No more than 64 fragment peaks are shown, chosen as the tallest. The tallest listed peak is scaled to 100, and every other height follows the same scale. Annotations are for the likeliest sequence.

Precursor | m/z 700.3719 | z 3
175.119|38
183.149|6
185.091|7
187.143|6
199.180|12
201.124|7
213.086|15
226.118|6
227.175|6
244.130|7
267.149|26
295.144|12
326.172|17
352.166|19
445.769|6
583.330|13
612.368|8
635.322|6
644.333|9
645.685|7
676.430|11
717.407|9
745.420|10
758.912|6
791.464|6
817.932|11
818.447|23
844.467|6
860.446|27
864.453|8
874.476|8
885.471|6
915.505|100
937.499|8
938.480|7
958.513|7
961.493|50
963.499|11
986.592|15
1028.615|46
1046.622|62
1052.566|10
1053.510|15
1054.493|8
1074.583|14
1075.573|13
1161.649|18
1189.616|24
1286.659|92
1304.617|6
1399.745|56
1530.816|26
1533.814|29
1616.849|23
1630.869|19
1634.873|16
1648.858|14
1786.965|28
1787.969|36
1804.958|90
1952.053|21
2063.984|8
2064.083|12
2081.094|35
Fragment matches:
* 175.12 = y1+
* 676.43 = y5+
* 791.46 = y6+
* 1046.62 = y8+
* 1161.65 = y9+
* 1533.81 = y12+
* 1634.87 = y13+
* 817.93 = y13++
* 874.48 = y14++
* 1804.96 = y15+
* 1952.05 = y16+
* 295.14 = b2+
* 352.17 = b3+
* 938.48 = b8+
* 1053.51 = b9+
* 1028.62 = y8-H2O+
* 758.91 = y12-NH3++
* 1616.85 = y13-H2O+
* 1786.97 = y15-H2O+
* 1787.97 = y15-NH3+
* 267.15 = a2+
Likeliest peptide: FFGLTKEDDVRDFVVRR [confident, 99%]
Explained intensity: 41% | Backbone bonds with an ion: 10 of 16 | Source protein: Small ribosomal subunit protein eS6 (RPS6A, A0A1D8PL99) | Residues: 144-160 | Taxon: Candida albicans | Measured neutral mass: 2098.094 Da | Order not shown by the fragments: K6-D8, V10-R11, F13-R16
Probable second peptide in the scan: ILDKVTYTLHPTFANPIR, 3+, precursor 700.39. Ions: b2+ 227.18, y6+ 717.41, y7+ 818.45, y8+ 915.51, y9+ 1052.57, y13+ 1530.82

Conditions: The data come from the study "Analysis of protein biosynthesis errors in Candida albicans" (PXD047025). The sample was obtained from Candida albicans. Cleaved with trypsin. Instrument of acquisition: Q Exactive.